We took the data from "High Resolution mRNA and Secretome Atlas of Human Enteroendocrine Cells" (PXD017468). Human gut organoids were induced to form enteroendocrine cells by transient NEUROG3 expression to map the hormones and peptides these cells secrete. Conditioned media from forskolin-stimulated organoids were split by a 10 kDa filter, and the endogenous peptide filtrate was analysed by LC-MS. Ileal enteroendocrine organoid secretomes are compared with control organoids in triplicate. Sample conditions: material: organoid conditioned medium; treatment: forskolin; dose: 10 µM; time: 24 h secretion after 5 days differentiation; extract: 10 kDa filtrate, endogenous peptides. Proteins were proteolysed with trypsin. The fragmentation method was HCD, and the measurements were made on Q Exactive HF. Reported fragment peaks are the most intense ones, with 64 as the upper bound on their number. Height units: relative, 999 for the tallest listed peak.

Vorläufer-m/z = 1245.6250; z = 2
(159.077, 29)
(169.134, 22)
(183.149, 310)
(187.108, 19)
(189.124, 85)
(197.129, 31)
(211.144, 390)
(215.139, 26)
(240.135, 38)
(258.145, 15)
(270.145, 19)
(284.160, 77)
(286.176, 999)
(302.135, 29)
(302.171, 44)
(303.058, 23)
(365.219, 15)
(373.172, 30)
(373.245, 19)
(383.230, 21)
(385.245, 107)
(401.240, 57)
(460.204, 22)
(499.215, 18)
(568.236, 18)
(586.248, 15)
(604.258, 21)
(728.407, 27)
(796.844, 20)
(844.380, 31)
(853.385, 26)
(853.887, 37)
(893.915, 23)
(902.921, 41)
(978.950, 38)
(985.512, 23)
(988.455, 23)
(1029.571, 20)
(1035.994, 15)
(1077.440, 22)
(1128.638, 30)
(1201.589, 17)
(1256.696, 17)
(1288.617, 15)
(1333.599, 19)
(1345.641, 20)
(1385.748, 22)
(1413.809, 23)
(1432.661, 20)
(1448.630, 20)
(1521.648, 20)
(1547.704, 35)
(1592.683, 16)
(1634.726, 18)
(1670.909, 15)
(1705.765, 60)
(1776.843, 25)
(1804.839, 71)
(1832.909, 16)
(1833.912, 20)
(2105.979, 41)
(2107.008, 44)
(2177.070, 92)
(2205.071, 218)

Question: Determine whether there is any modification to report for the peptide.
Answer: Negative.

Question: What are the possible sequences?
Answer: ASVDSGSSEEQGGSSRALVSTLVPLG - near certain

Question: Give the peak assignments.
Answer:
m/z 159.077: b2
m/z 169.134: internal VP-CO
m/z 183.149: internal PL-CO
m/z 187.108: internal SV
m/z 189.124: y2
m/z 197.129: internal VP
m/z 211.144: internal PL
m/z 215.139: internal TL
m/z 240.135: b3-H2O
m/z 258.145: b3
m/z 284.160: internal STL-H2O
m/z 286.176: y3
m/z 302.135: internal SVD
m/z 302.171: internal STL
m/z 373.172: b4
m/z 385.245: y4
m/z 401.240: internal LVST
m/z 460.204: b5
m/z 499.215: b6-H2O
m/z 586.248: b7-H2O
m/z 604.258: b7
m/z 796.844: b17²⁺
m/z 844.380: b18-H2O²⁺
m/z 853.385: b18²⁺
m/z 853.887: b18²⁺+i
m/z 893.915: b19-H2O²⁺
m/z 902.921: b19²⁺
m/z 988.455: b21-NH3²⁺
m/z 1077.440: b11
m/z 1201.589: y25-NH3²⁺
m/z 1413.809: y15
m/z 1521.648: b16
m/z 1592.683: b17
m/z 1670.909: y17
m/z 1705.765: b18
m/z 1776.843: a19
m/z 1804.839: b19
m/z 2105.979: b22
m/z 2177.070: a23
m/z 2205.071: b23

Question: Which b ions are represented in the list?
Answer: b2, b3, b4, b5, b7, b11, b16, b17, b18, b19, b22 and b23.

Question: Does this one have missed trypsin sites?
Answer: Missed cleavages: 1; C-terminal to R16.

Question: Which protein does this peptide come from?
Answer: Polymeric immunoglobulin receptor (PIGR, P01833), residues 623 to 648.